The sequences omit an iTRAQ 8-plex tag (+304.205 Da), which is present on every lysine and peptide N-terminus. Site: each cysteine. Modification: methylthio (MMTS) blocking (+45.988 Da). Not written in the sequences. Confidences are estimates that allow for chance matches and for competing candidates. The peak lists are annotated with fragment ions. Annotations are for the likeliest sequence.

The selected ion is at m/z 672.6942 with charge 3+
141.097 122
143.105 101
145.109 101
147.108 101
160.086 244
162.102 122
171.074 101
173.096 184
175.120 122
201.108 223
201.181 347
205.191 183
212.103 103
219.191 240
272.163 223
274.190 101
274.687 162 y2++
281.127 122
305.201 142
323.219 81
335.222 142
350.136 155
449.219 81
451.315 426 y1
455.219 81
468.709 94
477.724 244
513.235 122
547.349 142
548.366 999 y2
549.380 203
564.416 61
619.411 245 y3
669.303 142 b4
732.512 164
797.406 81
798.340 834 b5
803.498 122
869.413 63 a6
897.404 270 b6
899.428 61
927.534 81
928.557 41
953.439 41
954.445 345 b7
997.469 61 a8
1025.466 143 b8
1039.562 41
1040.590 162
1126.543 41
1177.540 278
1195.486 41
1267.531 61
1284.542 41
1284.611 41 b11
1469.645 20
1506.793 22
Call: CTGGEVGATSALAPK, probability 99%
Modifications: only the fixed ones; Formula: C71[13C]14H146N22[15N]2O27S2; Calculated monoisotopic mass: 2015.0641 Da; Precursor error: -1.7 ppm; Species: Homo sapiens; Neutral mass: 2015.061 Da

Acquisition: Organism(s): Homo sapiens. Sample details: strain: Calu-3; material: cells. Peptides were produced with trypsin as the protease. Tandem mass spectra were obtained on TripleTOF 5600.